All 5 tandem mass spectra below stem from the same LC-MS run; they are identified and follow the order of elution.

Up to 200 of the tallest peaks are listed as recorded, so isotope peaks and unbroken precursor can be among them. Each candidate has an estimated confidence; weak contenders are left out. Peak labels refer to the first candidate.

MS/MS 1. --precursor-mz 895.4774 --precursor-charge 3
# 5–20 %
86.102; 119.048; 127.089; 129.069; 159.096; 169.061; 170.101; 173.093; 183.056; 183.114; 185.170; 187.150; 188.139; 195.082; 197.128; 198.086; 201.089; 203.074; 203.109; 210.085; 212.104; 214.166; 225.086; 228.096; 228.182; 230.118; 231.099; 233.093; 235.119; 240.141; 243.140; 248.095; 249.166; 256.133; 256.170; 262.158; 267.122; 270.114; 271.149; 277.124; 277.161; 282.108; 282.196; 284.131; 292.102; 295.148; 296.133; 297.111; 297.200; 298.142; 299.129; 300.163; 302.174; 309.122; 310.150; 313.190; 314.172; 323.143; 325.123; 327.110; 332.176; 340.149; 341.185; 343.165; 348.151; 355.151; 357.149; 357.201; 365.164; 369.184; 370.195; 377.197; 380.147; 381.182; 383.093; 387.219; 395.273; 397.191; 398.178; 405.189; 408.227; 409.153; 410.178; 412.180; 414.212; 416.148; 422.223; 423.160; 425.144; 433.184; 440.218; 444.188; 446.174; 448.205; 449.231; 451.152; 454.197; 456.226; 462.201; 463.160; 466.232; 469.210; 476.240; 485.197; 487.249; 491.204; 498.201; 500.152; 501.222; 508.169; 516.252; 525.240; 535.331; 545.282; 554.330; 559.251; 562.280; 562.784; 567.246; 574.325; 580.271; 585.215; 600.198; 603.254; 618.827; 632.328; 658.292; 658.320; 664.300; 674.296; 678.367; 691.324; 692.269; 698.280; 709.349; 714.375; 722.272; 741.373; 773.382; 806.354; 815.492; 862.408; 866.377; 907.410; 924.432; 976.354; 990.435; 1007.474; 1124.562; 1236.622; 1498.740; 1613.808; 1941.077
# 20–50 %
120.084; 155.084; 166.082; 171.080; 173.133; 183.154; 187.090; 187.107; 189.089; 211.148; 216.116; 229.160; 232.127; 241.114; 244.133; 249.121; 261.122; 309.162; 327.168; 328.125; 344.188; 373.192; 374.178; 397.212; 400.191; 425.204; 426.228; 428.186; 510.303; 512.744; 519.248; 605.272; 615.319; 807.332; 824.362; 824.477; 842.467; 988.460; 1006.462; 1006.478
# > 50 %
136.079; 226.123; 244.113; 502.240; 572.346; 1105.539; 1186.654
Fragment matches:
m/z 572.35: y5
m/z 1186.65: y11
m/z 323.14: b3 +QHG
m/z 422.22: b4 +V
m/z 709.35: b7 +AES
m/z 824.36: b8 +D
m/z 462.20: b9(2+) +V
m/z 512.74: b10(2+) +T
m/z 562.28: b11(2+) +V
m/z 1236.62: b12 +I
m/z 618.83: b12(2+)
m/z 1498.74: b14 +YV
m/z 1105.54: b21(2+)
m/z 229.16: y2-NH3
m/z 554.33: y5-H2O
m/z 405.19: b4-NH3
m/z 476.24: b5-NH3
m/z 605.27: b6-NH3
m/z 691.32: b7-H2O
m/z 806.35: b8-H2O
m/z 807.33: b8-NH3
m/z 1006.46: b10-H2O
m/z 741.37: b14-NH3(2+)
m/z 295.15: a3
m/z 226.12: int(PGA)
m/z 300.16: int(VAE)
m/z 309.16: int(PQT-H2O)
m/z 327.17: int(PQT)
m/z 373.19: int(PGAF)
m/z 502.24: int(PGAFE)
m/z 615.32: int(PGAFEL)
m/z 120.08: imm(F)
m/z 136.08: imm(Y)
m/z 562.78: b11(2+) isotope
m/z 1007.47: b10-H2O isotope
Peptide candidates:
1. QHGVAESDVTVIYVPGAFELPQTVK	90%
Mods: none; Theoretical neutral mass: 2683.3857 Da; Explained intensity: 29%; Order not shown by the fragments: Q1-G3, A5-S7, Y13-V14, P15-L20, Q22-K25

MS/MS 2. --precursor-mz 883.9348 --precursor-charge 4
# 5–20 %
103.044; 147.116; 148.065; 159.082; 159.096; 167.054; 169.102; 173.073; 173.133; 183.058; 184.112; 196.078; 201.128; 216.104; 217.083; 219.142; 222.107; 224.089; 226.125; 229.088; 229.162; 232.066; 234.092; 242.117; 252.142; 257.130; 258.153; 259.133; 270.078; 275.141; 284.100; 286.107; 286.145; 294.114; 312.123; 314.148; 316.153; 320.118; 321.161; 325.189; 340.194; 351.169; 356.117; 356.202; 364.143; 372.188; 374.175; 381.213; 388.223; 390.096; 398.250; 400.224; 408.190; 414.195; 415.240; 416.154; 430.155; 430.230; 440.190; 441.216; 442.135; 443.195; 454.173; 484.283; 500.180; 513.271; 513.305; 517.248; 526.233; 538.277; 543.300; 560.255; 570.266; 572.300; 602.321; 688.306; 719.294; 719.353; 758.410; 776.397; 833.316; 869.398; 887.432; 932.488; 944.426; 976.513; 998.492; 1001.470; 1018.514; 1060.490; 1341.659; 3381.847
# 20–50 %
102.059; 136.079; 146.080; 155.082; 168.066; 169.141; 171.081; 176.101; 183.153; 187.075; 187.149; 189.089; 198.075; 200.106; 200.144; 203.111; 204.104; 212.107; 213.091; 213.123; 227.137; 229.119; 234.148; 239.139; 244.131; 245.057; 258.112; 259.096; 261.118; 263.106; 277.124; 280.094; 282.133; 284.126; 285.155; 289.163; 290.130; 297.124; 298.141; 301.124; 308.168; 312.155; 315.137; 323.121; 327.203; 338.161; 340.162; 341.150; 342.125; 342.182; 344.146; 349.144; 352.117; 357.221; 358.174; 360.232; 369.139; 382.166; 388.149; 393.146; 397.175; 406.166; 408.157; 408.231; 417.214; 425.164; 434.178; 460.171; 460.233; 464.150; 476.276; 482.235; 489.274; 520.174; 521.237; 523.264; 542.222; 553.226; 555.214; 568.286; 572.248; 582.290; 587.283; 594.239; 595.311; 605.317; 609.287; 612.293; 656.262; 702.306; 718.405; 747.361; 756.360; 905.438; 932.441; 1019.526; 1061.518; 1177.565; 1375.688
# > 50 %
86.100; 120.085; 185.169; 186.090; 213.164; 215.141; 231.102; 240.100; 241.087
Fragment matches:
m/z 147.12: y1 +K
m/z 234.15: y2 +S
m/z 476.28: y4 +EL
m/z 605.32: y5 +E
m/z 718.41: y6 +I
m/z 1177.57: y10
m/z 213.16: b2 +VL
m/z 360.23: b3 +F
m/z 489.27: b4 +E
m/z 747.36: b6 +EE
m/z 932.44: b8 +GQ
m/z 1060.49: b9 +Q
m/z 523.26: y9-NH3(2+)
m/z 185.17: a2
m/z 120.09: imm(F)
Peptide candidates:
1. VLFEEEGQQEEGQQEGVIVNIDSEQIEELSK	90%
Mods: none; Theoretical neutral mass: 3531.6740 Da; Explained intensity: 12%; Order not shown by the fragments: V1-L2, G7-Q8, E10-I21, D22-Q25, E28-L29

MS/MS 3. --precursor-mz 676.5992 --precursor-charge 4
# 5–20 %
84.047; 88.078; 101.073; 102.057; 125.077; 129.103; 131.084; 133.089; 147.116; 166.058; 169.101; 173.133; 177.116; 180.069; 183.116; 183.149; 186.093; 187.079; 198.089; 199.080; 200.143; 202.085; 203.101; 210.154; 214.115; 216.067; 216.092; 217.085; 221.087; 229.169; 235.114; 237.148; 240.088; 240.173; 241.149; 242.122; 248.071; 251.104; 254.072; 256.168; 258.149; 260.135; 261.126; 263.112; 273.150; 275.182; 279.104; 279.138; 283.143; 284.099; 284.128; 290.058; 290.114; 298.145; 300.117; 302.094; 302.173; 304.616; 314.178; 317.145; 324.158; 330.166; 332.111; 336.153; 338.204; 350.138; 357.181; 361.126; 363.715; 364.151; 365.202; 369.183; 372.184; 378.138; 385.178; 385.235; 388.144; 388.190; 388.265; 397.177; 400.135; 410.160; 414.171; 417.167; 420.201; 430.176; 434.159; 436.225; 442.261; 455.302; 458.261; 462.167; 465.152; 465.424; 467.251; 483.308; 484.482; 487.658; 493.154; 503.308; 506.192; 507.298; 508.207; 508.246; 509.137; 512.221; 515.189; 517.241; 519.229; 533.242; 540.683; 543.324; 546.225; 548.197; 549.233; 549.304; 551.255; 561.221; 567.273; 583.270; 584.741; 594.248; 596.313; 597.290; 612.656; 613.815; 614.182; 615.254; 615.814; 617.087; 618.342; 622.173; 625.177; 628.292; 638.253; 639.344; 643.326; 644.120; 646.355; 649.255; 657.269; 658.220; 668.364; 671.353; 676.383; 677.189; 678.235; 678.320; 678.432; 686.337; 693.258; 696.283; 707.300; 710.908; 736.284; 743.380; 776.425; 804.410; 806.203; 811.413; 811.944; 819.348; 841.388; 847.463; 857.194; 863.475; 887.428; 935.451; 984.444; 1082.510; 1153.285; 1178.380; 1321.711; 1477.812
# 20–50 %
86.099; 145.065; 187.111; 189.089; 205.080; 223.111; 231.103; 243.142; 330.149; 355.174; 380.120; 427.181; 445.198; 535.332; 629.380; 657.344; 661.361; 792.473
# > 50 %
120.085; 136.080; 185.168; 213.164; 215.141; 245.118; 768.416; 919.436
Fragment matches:
m/z 147.12: y1 +K
m/z 275.18: y2 +Q
m/z 388.27: y3 +L
m/z 535.33: y4 +F
m/z 792.47: y6 +KE
m/z 1321.71: y11
m/z 661.36: y11(2+)
m/z 710.91: y12(2+) +V
m/z 1477.81: y13 +G
m/z 811.41: y15(2+) +SG
m/z 213.16: b2 +LV
m/z 455.30: b4 +LE
m/z 657.34: b6 +SD
m/z 804.41: b7 +F
m/z 919.44: b8 +D
m/z 1082.51: b9 +Y
m/z 129.10: y1-H2O
m/z 258.15: y2-NH3
m/z 646.36: y5-H2O
m/z 639.34: b6-H2O
m/z 185.17: a2
m/z 776.43: a7
m/z 202.09: int(SGG)
m/z 314.18: int(EAI)
m/z 330.17: int(LES)
m/z 332.11: int(ESD)
m/z 350.14: int(SDF)
m/z 378.14: int(DFD)
m/z 417.17: int(SEEA)
m/z 445.20: int(LESD)
m/z 84.05: imm(E-H2O)
m/z 86.10: imm(L/I)
m/z 101.07: imm(Q)
m/z 102.06: imm(E)
m/z 120.09: imm(F)
m/z 136.08: imm(Y)
Peptide candidates:
1. LVLESDFDYSGGVSEEAIKEFLQK	99%
Mods: none; Theoretical neutral mass: 2702.3327 Da; Explained intensity: 28%; Order not shown by the fragments: L1-V2, L3-E4, S5-D6, S10-G11, S14-I18, K19-E20

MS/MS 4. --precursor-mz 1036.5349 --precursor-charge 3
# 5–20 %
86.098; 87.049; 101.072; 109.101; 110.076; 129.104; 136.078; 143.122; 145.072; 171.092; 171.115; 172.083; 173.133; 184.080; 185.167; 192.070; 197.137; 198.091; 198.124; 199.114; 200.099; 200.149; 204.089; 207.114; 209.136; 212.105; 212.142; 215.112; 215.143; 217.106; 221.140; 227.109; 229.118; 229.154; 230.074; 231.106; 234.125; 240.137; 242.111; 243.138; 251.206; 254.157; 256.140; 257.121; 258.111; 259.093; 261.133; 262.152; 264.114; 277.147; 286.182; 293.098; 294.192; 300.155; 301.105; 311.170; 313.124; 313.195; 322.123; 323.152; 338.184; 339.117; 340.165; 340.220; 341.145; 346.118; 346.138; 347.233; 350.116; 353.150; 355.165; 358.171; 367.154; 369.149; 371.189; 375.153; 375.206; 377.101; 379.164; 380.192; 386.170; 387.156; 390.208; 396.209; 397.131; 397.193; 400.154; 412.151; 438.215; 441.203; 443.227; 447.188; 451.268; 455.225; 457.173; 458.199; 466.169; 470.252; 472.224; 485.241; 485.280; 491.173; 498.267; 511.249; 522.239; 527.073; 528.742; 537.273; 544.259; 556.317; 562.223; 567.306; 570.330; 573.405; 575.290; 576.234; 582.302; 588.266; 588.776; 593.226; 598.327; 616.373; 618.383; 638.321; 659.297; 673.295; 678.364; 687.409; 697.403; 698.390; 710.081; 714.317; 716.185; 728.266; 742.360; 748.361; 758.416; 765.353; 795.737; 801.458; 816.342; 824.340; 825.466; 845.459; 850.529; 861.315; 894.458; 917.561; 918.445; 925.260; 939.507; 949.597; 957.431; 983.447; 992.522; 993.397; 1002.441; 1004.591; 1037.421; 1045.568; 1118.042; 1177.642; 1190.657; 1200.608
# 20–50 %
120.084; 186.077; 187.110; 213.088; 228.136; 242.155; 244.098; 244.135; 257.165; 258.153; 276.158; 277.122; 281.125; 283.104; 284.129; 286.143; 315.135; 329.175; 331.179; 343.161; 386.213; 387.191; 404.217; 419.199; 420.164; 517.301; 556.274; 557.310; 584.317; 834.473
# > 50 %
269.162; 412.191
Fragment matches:
m/z 276.16: y2 +EK
m/z 404.22: y3 +Q
m/z 517.30: y4 +I
m/z 616.37: y5 +V
m/z 687.41: y6 +A
m/z 834.47: y7 +F
m/z 1004.59: y9 +GI
m/z 171.12: b2 +AV
m/z 228.14: b3 +G
m/z 485.24: b6 +ADA
m/z 584.32: b7 +V
m/z 697.40: b8 +I
m/z 825.47: b10 +GA
m/z 939.51: b11 +N
m/z 129.10: y1-H2O
m/z 258.15: y2-H2O
m/z 386.21: y3-H2O
m/z 387.19: y3-NH3
m/z 143.12: a2
m/z 556.32: a7
m/z 86.10: imm(L/I)
m/z 101.07: imm(Q)
m/z 120.08: imm(F)
m/z 136.08: imm(Y)
Peptide candidates:
1. AVGADAVIGANLGEFSPEGYANGIFAVIQEK	90%
Mods: none; Theoretical neutral mass: 3106.5611 Da; Explained intensity: 16%; Order not shown by the fragments: A1-V2, A4-A6, G9-A10, L12-N22, G23-I24, E30-K31

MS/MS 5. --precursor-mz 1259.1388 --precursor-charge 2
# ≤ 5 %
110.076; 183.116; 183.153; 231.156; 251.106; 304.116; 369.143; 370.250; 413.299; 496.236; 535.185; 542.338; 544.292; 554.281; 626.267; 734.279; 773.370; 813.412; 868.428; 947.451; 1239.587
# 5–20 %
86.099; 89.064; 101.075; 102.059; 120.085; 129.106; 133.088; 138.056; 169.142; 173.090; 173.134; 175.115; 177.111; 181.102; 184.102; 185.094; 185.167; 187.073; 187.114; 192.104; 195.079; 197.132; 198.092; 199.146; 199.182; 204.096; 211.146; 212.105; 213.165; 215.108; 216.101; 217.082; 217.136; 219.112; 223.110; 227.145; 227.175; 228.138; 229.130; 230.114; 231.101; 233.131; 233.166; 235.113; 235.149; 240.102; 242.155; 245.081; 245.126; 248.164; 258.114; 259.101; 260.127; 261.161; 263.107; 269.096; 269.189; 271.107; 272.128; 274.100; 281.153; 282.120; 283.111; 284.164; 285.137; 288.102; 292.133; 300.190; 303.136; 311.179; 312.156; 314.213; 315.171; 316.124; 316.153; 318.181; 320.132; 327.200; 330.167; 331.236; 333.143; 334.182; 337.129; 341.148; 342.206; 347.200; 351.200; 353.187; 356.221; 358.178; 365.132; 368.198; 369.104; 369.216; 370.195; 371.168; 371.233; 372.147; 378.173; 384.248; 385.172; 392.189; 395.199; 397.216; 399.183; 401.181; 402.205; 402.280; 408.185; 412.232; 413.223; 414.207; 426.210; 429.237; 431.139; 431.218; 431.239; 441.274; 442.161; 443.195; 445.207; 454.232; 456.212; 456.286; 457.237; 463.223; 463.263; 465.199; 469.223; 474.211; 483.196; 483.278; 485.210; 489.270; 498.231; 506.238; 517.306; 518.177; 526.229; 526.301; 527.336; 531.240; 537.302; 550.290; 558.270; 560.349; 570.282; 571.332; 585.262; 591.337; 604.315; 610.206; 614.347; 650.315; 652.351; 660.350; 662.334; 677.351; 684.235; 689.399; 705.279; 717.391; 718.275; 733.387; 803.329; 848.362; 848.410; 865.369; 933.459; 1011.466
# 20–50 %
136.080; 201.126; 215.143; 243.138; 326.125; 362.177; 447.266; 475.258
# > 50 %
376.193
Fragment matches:
m/z 331.24: y3 +ALK
m/z 402.28: y4 +A
m/z 517.31: y5 +D
m/z 733.39: y7 +SE
m/z 848.41: y8 +D
m/z 1011.47: y9 +Y
m/z 1239.59: y11 +DI
m/z 261.16: b2 +IF
m/z 376.19: b3 +D
m/z 475.26: b4 +V
m/z 717.39: b6 +IE
m/z 129.11: y1-H2O
m/z 314.21: y3-NH3
m/z 358.18: b3-H2O
m/z 457.24: b4-H2O
m/z 233.17: a2
m/z 447.27: a4
m/z 689.40: a6
m/z 258.11: int(DAA)
m/z 316.12: int(EDA)
m/z 342.21: int(VIE)
m/z 356.22: int(IEL)
m/z 362.18: int(FDV)
m/z 392.19: int(DIY)
m/z 431.22: int(ELTS)
m/z 463.22: int(SLFD)
m/z 489.27: int(LFDI)
m/z 86.10: imm(L/I)
m/z 102.06: imm(E)
m/z 120.09: imm(F)
Peptide candidates:
1. IFDVIELTSLFDIYDSEDAALK	90%
Mods: none; Theoretical neutral mass: 2516.2574 Da; Explained intensity: 25%; Order not shown by the fragments: I1-F2, I5-E6, L7-F11, D12-I13, S16-E17, A20-K22

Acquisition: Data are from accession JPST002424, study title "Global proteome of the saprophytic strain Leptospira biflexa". The study catalogues the global proteome of the saprophytic spirochete Leptospira biflexa serovar Patoc strain Patoc 1 (Paris). It compares the proteome with that of pathogenic Leptospira interrogans by orthology analysis. The runs are gel sections of SDS-PAGE lanes of L. biflexa protein samples. Digestion enzyme: trypsin. Mass spectrometer: Q Exactive.